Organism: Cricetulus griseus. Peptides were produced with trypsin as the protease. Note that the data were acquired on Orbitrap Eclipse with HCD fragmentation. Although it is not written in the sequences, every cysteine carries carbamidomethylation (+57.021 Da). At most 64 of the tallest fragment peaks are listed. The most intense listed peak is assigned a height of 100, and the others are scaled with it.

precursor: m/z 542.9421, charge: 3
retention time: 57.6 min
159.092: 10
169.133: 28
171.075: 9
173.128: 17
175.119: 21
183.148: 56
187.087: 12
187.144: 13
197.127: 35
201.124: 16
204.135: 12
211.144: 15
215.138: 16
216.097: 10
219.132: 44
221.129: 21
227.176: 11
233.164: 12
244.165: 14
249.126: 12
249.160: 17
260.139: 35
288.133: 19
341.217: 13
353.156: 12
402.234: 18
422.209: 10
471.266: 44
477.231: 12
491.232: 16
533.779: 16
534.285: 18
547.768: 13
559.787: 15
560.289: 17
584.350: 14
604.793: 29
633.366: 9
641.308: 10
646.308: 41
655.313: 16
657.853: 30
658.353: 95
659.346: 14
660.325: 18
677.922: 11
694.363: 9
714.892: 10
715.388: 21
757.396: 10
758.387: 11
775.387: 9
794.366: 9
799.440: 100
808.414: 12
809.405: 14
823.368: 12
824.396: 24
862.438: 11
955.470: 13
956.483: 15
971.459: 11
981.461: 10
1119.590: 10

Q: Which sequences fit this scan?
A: TNHIGHTGYLNTVTV (very strong, 99%)

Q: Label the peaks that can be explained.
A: 219.132 [y2], 216.097 [b2], 353.156 [b3], 660.325 [b6], 981.461 [b9], 491.232 [b9++], 547.768 [b10++], 604.793 [b11++], 655.313 [b12++], 201.124 [y2-H2O], 646.308 [b12-H2O++]

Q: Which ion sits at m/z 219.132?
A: m/z 219.132 is assigned as y2, that is, the last 2 residues (TV), charge 1+.